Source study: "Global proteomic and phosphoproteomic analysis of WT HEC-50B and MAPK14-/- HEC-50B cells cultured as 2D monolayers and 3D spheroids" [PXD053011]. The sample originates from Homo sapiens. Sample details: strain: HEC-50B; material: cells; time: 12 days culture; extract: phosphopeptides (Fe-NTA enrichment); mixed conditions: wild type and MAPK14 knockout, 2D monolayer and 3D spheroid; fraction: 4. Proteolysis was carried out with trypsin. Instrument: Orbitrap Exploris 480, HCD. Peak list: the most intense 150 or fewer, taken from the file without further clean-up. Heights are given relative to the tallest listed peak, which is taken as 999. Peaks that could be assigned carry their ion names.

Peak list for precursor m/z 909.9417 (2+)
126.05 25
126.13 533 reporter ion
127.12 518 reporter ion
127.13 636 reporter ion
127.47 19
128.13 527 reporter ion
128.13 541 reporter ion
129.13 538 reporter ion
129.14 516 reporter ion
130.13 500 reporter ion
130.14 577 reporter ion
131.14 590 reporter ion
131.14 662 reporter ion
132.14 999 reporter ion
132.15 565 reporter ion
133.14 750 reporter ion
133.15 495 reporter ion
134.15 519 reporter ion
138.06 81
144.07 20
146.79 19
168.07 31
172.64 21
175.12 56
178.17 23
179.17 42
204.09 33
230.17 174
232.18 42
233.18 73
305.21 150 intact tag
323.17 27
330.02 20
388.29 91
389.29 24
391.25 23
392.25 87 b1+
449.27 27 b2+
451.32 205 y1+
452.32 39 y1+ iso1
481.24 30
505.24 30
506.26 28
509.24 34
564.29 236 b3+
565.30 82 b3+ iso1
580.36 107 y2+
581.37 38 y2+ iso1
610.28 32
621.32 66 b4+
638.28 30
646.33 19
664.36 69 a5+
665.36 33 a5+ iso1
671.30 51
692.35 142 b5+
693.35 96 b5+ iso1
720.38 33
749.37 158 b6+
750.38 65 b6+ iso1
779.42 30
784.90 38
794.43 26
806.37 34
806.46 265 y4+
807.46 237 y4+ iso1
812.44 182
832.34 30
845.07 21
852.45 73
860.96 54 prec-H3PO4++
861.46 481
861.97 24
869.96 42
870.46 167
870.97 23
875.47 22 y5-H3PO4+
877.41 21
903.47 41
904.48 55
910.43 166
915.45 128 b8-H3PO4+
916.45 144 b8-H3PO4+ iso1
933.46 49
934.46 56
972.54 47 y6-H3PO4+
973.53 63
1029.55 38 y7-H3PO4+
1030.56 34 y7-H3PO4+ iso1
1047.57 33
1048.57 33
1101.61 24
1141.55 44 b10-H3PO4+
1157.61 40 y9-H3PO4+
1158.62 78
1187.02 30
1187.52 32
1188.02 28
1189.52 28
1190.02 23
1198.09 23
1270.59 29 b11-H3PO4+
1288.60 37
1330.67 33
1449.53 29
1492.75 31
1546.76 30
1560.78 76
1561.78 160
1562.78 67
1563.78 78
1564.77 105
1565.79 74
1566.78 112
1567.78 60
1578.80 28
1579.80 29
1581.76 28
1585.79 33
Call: [TMTpro]-SGDGAGPS[Phospho]PEEK[TMTpro], 0.99
Molecular formula: C61[13C]14H122N15[15N]4O30P | Precursor mass error: -0.3 ppm | Share of listed intensity explained: 75% | Cleavages seen: 9 of 11 | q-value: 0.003 | Protein: G-patch domain and KOW motifs-containing protein (GPKOW, Q92917) | Position in protein: 35-46 | Precursor neutral mass: 1817.869 Da | Order taken from the database: P7-S8, P9-E10